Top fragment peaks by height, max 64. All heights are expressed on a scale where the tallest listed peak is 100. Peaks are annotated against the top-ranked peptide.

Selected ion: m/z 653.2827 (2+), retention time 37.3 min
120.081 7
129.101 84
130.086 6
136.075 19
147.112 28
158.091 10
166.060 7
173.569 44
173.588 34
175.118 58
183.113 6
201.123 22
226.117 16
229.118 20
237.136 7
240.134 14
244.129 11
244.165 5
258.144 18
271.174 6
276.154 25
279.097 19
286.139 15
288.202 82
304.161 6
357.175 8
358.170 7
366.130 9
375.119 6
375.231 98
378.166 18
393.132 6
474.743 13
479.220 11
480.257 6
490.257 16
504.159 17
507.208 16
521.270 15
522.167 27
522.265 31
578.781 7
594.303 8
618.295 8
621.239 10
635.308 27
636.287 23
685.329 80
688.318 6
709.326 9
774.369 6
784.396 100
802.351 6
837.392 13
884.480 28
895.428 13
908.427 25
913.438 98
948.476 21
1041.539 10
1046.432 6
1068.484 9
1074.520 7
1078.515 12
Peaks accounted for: [(120.081, "imm F"), (136.075, "imm Y"), (158.091, "y1-17"), (175.118, "y1"), (304.161, "y2"), (358.170, "y3-17"), (375.119, "b3-18"), (504.159, "b4-18"), (521.270, "y8^2+"), (522.167, "b4"), (522.265, "y4"), (578.781, "y9^2+"), (621.239, "b5"), (685.329, "y5"), (784.396, "y6"), (895.428, "y7-18"), (913.438, "y7"), (1041.539, "y8")]
Call: C[+45.9877]DKEVYFAER
ID confidence: very high, 99%
Elemental formula: C56H84N14O18S2 | Calculated monoisotopic mass: 1304.5529 Da | Bond coverage: 8 of 9 | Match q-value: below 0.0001 | Source protein: Cysteine-rich protein 1 (Crip1, P63254) | Residues: 7-16 | Protein's organism: Mus musculus | Stretches of unproven order: F7-A8

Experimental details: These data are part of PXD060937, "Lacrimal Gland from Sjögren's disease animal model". Sample species: Mus musculus. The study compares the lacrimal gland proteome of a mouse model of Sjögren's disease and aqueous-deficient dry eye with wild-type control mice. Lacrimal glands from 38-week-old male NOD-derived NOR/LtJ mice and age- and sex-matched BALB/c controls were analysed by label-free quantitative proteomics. The digesting enzyme was trypsin. Spectra were acquired by HCD fragmentation; the instrument was Orbitrap Fusion ETD.